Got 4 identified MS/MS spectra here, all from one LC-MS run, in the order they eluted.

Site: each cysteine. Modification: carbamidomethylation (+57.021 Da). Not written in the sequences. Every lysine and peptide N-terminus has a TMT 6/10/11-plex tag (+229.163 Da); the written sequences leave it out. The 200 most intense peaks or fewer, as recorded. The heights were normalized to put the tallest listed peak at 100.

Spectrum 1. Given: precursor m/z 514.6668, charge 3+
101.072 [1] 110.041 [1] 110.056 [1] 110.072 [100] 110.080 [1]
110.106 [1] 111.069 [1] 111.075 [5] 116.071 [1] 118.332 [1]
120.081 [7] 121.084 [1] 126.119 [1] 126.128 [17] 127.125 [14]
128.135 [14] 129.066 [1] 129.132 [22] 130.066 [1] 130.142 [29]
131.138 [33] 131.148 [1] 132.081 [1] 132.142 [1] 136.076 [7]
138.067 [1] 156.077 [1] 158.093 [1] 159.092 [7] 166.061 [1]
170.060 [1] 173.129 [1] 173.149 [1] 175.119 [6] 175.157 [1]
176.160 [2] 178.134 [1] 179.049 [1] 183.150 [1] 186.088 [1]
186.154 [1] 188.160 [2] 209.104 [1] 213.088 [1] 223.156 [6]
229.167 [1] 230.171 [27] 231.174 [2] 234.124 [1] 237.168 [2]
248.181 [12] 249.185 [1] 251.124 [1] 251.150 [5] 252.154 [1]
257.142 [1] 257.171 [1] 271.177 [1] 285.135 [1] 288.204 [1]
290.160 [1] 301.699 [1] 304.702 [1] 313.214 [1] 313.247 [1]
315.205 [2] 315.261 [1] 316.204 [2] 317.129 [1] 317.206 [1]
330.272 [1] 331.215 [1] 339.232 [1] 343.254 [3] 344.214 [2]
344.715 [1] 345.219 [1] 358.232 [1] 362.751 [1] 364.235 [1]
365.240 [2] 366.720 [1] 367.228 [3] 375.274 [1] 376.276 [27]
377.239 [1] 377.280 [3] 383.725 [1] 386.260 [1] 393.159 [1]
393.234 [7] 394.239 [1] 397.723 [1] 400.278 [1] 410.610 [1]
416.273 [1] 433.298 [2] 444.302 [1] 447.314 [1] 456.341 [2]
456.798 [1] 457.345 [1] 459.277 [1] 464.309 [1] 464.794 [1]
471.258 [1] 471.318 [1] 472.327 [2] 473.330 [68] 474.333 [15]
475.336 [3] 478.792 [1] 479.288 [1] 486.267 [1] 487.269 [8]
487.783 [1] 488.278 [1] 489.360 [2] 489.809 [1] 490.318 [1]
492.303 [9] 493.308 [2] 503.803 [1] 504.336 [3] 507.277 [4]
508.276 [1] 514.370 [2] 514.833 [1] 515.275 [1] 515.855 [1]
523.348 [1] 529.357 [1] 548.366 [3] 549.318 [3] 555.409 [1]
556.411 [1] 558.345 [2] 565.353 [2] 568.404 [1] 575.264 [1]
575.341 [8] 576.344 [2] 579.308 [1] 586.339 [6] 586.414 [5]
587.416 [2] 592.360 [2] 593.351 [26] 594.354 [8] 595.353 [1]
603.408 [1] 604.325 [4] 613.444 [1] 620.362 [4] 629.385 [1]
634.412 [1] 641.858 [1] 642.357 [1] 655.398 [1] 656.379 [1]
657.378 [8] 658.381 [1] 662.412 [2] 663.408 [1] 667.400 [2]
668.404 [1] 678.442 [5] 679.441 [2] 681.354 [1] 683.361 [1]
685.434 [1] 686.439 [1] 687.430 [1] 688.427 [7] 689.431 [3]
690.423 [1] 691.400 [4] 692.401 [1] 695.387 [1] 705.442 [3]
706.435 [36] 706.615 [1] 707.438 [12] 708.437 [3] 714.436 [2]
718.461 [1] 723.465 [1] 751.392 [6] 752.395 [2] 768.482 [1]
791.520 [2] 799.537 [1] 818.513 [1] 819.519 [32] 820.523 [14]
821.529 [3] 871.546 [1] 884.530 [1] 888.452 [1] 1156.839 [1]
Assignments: 110.072 [imm(H)], 126.119 [reporter], 126.128 [reporter], 127.125 [reporter], 128.135 [reporter], 129.132 [reporter], 130.142 [reporter], 131.138 [reporter], 131.148 [reporter], 132.142 [reporter+i], 136.076 [imm(Y)], 223.156 [int(LH-CO)], 230.171 [intact tag], 231.174 [intact tag+i], 237.168 [y_2²⁺], 251.150 [int(LH)], 252.154 [int(LH)+i], 364.235 [int(ILH)], 365.240 [a_1], 376.276 [y_1], 377.280 [y_1+i], 393.234 [b_1], 394.239 [b_1+i], 464.309 [a_2], 473.330 [y_2], 474.333 [y_2+i], 475.336 [y_2+2i], 478.792 [b_6²⁺], 492.303 [b_2], 493.308 [b_2+i], 565.353 [a_3], 568.404 [y_3-H2O], 575.341 [b_3-H2O], 576.344 [b_3-H2O+i], 586.414 [y_3], 587.416 [y_3+i], 593.351 [b_3], 594.354 [b_3+i], 595.353 [b_3+2i], 678.442 [a_4], 679.441 [a_4+i], 688.427 [b_4-H2O], 689.431 [b_4-H2O+i], 706.435 [b_4], 707.438 [b_4+i], 708.437 [b_4+2i], 791.520 [a_5], 819.519 [b_5], 820.523 [b_5+i], 821.529 [b_5+2i]
Proposed peptides:
1. YVTILHLPK (prob. 99%)
Likely also present: GAEVAHFMNALR, charge 3, m/z 515.61; its peaks: 175.119 [y_1], 288.204 [y_2], 358.232 [b_2], 487.269 [b_3], 586.339 [b_4], 604.325 [y_5], 657.378 [b_5], 751.392 [y_6], 888.452 [y_7]

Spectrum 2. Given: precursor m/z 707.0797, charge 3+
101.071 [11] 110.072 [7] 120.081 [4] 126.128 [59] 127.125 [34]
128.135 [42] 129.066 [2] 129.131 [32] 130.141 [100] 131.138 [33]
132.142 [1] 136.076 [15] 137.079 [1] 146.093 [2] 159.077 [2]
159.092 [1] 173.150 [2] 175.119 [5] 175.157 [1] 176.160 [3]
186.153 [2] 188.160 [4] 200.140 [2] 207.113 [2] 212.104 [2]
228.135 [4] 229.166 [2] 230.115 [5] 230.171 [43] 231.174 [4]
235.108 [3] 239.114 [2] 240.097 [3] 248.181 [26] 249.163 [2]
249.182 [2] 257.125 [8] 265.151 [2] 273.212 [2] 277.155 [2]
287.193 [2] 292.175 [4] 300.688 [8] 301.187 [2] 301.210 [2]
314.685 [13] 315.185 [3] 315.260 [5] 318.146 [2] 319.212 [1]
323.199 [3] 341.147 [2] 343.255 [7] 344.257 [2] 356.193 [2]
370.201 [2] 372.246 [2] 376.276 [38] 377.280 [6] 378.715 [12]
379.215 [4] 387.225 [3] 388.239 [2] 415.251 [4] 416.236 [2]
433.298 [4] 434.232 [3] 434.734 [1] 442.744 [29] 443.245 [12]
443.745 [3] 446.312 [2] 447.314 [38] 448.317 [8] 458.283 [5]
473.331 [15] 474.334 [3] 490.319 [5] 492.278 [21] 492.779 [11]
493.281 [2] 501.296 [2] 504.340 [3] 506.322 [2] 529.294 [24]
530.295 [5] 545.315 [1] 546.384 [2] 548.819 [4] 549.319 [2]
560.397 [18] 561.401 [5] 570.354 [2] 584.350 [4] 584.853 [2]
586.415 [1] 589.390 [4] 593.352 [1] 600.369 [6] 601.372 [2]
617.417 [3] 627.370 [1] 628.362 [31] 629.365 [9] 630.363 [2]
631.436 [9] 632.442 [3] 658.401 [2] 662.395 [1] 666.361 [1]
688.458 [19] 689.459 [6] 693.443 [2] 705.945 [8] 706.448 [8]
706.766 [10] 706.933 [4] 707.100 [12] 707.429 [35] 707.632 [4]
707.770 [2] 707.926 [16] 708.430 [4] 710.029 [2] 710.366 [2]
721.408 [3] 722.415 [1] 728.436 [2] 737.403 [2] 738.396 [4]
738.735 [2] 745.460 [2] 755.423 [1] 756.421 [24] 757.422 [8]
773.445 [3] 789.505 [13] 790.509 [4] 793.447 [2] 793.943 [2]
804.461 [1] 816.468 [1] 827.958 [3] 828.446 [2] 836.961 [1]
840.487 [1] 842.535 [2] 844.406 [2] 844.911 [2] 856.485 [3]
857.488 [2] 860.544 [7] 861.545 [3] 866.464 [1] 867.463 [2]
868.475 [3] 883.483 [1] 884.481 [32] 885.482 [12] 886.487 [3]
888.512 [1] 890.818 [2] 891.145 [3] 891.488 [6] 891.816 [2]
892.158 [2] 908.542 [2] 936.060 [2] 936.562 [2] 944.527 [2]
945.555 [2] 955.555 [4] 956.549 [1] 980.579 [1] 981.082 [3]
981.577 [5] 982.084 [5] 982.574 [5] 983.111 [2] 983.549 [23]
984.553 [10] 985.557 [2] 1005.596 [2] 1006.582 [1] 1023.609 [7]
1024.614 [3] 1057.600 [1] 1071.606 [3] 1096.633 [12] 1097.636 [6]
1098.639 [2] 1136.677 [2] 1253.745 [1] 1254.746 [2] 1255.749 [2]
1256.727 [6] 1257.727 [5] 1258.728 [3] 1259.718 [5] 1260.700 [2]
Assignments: 101.071 [imm(Q)], 126.128 [reporter], 127.125 [reporter], 128.135 [reporter], 129.066 [int(GA)], 129.131 [reporter], 130.141 [reporter], 131.138 [reporter], 132.142 [reporter+i], 136.076 [imm(Y)], 137.079 [imm(Y)+i], 159.077 [int(TG)], 200.140 [int(VQ-CO)], 207.113 [int(YA-CO)], 212.104 [int(ATG-H2O)], 228.135 [int(VQ)], 230.115 [int(ATG)], 230.171 [intact tag], 231.174 [intact tag+i], 235.108 [int(YA)], 257.125 [int(QQ)], 277.155 [int(IY)], 287.193 [b_1], 356.193 [int(VQQ)], 376.276 [y_1], 377.280 [y_1+i], 415.251 [b_2], 447.314 [y_2], 448.317 [y_2+i], 501.296 [a_3], 529.294 [b_3], 530.295 [b_3+i], 560.397 [y_3], 561.401 [y_3+i], 600.369 [a_4], 601.372 [a_4+i], 628.362 [b_4], 629.365 [b_4+i], 630.363 [b_4+2i], 631.436 [y_4], 632.442 [y_4+i], 688.458 [y_5], 689.459 [y_5+i], 756.421 [b_5], 757.422 [b_5+i], 789.505 [y_6], 790.509 [y_6+i], 842.535 [y_7-H2O], 856.485 [a_6], 857.488 [a_6+i], 860.544 [y_7], 861.545 [y_7+i], 866.464 [b_6-H2O], 884.481 [b_6], 885.482 [b_6+i], 886.487 [b_6+2i], 955.555 [a_7], 983.549 [b_7], 984.553 [b_7+i], 985.557 [b_7+2i], 1005.596 [y_8-H2O], 1006.582 [y_8-NH3], 1023.609 [y_8], 1024.614 [y_8+i], 1096.633 [b_8], 1097.636 [b_8+i], 1098.639 [b_8+2i]
Proposed peptides:
1. GQNVQQVIYATGALAK (prob. 99%)

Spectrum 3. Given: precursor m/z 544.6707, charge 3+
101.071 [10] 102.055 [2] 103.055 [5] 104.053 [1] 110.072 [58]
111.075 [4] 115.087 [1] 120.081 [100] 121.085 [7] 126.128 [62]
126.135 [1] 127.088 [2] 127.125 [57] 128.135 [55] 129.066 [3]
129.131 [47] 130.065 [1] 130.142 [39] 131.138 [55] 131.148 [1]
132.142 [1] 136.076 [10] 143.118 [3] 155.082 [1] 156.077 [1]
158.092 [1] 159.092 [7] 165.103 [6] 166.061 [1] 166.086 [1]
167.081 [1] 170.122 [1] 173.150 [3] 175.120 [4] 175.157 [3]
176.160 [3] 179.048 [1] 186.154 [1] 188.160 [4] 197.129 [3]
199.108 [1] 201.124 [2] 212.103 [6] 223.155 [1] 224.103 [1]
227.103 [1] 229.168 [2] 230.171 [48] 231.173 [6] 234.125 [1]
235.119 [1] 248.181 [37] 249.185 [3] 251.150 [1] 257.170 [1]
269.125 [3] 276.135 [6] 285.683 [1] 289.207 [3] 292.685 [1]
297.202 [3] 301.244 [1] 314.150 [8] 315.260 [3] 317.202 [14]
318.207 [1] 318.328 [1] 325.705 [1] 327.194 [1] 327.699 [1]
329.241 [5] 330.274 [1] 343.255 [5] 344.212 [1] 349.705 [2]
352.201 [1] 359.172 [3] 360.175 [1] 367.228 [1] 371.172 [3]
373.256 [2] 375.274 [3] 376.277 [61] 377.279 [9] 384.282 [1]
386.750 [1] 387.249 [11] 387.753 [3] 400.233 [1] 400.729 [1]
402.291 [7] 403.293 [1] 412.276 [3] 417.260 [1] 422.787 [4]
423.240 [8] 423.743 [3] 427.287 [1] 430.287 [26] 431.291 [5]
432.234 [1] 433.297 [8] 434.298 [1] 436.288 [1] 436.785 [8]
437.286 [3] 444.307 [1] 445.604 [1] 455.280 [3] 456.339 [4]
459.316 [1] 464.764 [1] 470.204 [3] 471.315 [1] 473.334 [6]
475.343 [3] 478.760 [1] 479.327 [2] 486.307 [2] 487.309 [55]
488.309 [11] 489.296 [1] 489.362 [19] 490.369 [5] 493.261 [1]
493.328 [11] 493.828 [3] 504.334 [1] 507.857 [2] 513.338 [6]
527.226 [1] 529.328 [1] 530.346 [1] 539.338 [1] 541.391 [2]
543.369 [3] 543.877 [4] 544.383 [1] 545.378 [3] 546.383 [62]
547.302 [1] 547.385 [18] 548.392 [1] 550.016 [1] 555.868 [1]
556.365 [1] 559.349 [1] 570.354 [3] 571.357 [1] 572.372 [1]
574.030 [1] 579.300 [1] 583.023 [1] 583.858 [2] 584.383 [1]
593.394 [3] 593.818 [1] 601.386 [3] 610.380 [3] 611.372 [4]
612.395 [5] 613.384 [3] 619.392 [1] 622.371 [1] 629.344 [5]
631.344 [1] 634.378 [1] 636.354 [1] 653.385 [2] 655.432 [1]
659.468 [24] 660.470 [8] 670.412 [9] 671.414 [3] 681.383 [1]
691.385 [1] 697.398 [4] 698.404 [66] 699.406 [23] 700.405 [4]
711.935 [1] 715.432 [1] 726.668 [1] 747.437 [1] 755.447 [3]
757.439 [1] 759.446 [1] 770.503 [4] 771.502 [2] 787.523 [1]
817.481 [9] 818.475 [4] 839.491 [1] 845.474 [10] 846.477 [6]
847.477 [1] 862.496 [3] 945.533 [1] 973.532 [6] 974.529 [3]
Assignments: 101.071 [imm(Q)], 120.081 [imm(F)], 121.085 [imm(F)+i], 126.128 [reporter], 126.135 [reporter], 127.088 [int(GP-CO)], 127.125 [reporter], 128.135 [reporter], 129.131 [reporter], 130.142 [reporter], 131.138 [reporter], 131.148 [reporter], 132.142 [reporter+i], 155.082 [int(GP)], 212.103 [int(PN)], 230.171 [intact tag], 231.173 [intact tag+i], 269.125 [int(GPN)], 276.135 [int(FQ)], 289.207 [a_1], 317.202 [b_1], 318.207 [b_1+i], 359.172 [int(PNF)], 360.175 [int(PNF)+i], 376.277 [y_1], 377.279 [y_1+i], 402.291 [a_2], 403.293 [a_2+i], 412.276 [b_2-H2O], 430.287 [b_2], 431.291 [b_2+i], 459.316 [a_3], 487.309 [b_3], 488.309 [b_3+i], 489.362 [y_2], 490.369 [y_2+i], 546.383 [y_3], 547.385 [y_3+i], 548.392 [y_3+2i], 659.468 [y_4], 660.470 [y_4+i], 670.412 [a_5], 671.414 [a_5+i], 681.383 [b_5-NH3], 698.404 [b_5], 699.406 [b_5+i], 700.405 [b_5+2i], 770.503 [y_5-NH3], 771.502 [y_5-NH3+i], 787.523 [y_5], 817.481 [a_6], 845.474 [b_6], 846.477 [b_6+i], 847.477 [b_6+2i], 945.533 [a_7], 973.532 [b_7], 974.529 [b_7+i]
Proposed peptides:
1. SIGPNFQLGLK (prob. 99%)

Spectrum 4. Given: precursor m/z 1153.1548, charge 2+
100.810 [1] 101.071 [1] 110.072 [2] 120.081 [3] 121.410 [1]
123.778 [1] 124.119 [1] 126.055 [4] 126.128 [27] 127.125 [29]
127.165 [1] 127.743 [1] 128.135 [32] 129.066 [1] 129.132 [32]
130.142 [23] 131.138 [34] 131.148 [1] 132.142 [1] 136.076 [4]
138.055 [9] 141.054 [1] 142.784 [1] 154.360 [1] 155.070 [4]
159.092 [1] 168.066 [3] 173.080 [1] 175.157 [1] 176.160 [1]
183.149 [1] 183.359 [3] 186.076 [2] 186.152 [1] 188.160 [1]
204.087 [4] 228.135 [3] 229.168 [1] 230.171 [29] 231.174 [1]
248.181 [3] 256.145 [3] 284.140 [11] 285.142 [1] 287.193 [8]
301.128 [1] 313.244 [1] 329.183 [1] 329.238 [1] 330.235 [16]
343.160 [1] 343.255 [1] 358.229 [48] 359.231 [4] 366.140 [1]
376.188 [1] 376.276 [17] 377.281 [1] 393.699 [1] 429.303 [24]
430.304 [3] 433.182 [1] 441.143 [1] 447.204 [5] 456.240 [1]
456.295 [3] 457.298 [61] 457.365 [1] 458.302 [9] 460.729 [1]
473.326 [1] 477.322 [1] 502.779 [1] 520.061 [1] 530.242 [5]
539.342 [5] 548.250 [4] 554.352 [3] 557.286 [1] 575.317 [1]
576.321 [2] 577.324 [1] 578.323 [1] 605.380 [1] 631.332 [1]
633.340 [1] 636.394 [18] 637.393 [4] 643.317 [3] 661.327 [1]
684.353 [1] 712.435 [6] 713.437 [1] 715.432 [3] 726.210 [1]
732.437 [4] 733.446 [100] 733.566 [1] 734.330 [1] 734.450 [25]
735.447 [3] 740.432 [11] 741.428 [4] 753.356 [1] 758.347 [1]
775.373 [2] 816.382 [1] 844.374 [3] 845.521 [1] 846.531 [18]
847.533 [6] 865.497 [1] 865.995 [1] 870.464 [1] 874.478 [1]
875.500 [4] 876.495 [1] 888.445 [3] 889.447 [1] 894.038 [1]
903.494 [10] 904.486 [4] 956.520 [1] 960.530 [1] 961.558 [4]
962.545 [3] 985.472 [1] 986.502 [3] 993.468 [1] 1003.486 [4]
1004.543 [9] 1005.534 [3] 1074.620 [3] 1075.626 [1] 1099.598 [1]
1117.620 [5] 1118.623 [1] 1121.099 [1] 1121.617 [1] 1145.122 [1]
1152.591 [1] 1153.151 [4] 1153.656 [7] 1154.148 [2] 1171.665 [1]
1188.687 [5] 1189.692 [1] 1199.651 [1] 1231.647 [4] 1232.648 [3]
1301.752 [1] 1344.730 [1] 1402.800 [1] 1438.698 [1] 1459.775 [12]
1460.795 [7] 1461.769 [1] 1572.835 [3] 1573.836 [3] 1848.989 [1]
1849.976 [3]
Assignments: 126.128 [reporter], 127.125 [reporter], 128.135 [reporter], 129.132 [reporter], 130.142 [reporter], 131.138 [reporter], 131.148 [reporter], 132.142 [reporter+i], 136.076 [imm(Y)], 159.092 [imm(W)], 228.135 [int(IN)], 230.171 [intact tag], 231.174 [intact tag+i], 256.145 [int(PW-CO)], 284.140 [int(PW)], 285.142 [int(PW)+i], 287.193 [b_1], 329.183 [int(TIN)], 330.235 [a_2], 343.160 [int(NLD)], 358.229 [b_2], 359.231 [b_2+i], 376.276 [y_1], 377.281 [y_1+i], 429.303 [a_3], 430.304 [a_3+i], 447.204 [int(PWY)], 457.298 [b_3], 458.302 [b_3+i], 539.342 [y_2], 548.250 [int(PWYT)], 554.352 [b_4], 636.394 [y_3], 637.393 [y_3+i], 712.435 [a_5], 713.437 [a_5+i], 715.432 [y_4-H2O], 733.446 [y_4], 734.450 [y_4+i], 735.447 [y_4+2i], 740.432 [b_5], 846.531 [y_5], 847.533 [y_5+i], 875.500 [a_6], 903.494 [b_6], 961.558 [y_6], 1004.543 [b_7], 1117.620 [b_8], 1118.623 [b_8+i], 1153.151 [p²⁺], 1153.656 [p²⁺+i], 1154.148 [p²⁺+2i], 1171.665 [y_8-NH3], 1188.687 [y_8], 1189.692 [y_8+i], 1459.775 [b_11]
Proposed peptides:
1. GAVPWYTINLDLPPYK (prob. 99%)

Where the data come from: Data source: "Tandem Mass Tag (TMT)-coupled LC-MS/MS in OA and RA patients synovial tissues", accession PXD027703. Sample from Homo sapiens. Conditions of this sample: run type: fraction series; material: synovial tissue; mixed groups: rheumatoid arthritis pools and osteoarthritis pools; extract: high pH reversed-phase peptide fraction. Proteins were subjected to digestion with trypsin. Tandem mass spectra were obtained on Q Exactive by means of HCD fragmentation.